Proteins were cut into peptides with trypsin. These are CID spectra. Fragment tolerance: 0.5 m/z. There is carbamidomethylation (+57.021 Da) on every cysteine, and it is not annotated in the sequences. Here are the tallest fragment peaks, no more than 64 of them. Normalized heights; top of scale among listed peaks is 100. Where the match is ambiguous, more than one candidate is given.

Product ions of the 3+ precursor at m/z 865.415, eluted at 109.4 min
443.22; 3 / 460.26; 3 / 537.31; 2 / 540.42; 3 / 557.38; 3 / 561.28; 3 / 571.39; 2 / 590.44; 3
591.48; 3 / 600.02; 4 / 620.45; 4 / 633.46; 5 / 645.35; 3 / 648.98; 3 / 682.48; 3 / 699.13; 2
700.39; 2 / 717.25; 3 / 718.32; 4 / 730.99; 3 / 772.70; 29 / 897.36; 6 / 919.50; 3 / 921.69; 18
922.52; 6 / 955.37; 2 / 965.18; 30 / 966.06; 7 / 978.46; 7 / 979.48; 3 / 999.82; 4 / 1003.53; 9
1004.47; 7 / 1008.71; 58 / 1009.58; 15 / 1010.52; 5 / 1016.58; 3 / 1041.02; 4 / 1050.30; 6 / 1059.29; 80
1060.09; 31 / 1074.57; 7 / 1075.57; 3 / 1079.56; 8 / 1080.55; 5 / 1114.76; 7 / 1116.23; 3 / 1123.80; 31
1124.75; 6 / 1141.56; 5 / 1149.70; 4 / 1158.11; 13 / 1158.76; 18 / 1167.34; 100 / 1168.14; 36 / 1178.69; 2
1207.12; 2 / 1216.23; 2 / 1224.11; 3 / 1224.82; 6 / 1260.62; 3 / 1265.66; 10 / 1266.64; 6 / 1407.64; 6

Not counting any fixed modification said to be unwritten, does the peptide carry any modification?
The answer is no.

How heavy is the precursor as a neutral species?
The calculation (m/z − 1.00728) × 3 returns 2593.223 Da.

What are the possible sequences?
FNSETSSFTNTISVTNPTEDFKK
How sure: 99%

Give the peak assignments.
y4 537.31, b5-H2O 561.28, y11^2+ 633.46, y16^2+ 921.69, y17^2+ or b18^2+ 965.18, y8 978.46, y8 13C 979.48, y18^2+ 1008.71, y19^2+ 1059.29, y9 1079.56, y9 13C 1080.55, y20^2+ 1123.80, y21-H2O^2+ 1158.11, y21^2+ 1167.34, y10 1178.69, y22^2+ 1224.11, y11 1265.66, y11 13C 1266.64

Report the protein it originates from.
Membrane protein insertase YidC (yidC, Q6MGL3, Bdellovibrio bacteriovorus), residues 171 to 193.

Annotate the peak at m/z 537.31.
mz=537.31; ion=y4; description=the last 4 residues (DFKK), charge 1+

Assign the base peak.
The ion y21^2+ gives the peak at m/z 1167.34; it corresponds to the last 21 residues (SETSSFTNTISVTNPTEDFKK), charge 2+.

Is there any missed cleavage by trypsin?
1; cleavage was missed after K22.